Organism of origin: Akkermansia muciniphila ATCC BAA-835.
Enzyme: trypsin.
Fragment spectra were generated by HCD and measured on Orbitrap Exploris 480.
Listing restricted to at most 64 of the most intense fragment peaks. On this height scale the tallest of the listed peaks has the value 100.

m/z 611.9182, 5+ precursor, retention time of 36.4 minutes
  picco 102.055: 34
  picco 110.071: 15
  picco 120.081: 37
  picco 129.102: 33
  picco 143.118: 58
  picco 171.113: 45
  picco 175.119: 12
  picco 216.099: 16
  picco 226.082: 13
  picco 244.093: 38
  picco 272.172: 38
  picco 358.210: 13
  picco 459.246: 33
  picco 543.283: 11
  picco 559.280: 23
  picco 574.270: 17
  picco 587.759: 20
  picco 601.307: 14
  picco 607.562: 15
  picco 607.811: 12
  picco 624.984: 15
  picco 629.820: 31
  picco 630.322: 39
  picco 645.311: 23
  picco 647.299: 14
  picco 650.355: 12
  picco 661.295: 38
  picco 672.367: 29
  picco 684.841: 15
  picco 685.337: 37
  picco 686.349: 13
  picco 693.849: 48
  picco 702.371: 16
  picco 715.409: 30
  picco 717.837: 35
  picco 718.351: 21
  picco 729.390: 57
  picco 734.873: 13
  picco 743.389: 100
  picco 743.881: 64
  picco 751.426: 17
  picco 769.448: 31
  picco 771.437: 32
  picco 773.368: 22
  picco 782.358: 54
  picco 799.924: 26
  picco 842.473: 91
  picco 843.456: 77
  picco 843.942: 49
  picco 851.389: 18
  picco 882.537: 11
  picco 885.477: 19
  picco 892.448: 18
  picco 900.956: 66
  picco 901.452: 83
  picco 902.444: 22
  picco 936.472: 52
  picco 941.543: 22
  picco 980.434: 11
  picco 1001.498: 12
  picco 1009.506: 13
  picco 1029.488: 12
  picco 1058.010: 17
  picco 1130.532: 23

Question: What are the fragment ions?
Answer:
102.055: E immonium
110.071: H immonium
120.081: F immonium
143.118: a2
171.113: b2
175.119: y1
216.099: internal NE-CO
226.082: internal NE-H2O
244.093: internal NE
358.210: internal QKT
459.246: y3
574.270: y4
629.820: y10^2
630.322: y10^2 M+1
645.311: y5
684.841: y11-H2O^2
685.337: y11-NH3^2
693.849: y11^2
729.390: b7
734.873: y12-NH3^2
743.389: y12^2
773.368: y6
799.924: y13^2
842.473: b8
892.448: y15-NH3^2
900.956: y15^2
901.452: y15^2 M+1
936.472: y16^2
941.543: b9
1029.488: y8
1058.010: y18^2
1130.532: y9

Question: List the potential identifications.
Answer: VASSRLDIVNEADSLVQKTQQQADHFR - 99%

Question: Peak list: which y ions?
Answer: y1, y3, y4, y5, y6, y8, y9, y10, y11, y12, y13, y15, y16 and y18.

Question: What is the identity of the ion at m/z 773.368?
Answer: The peak at m/z 773.368 belongs to y6, i.e. the last 6 residues (QADHFR), charge 1+.

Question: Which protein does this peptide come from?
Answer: Uncharacterized protein (Amuc_0164, B2ULW4), residues 3 to 29.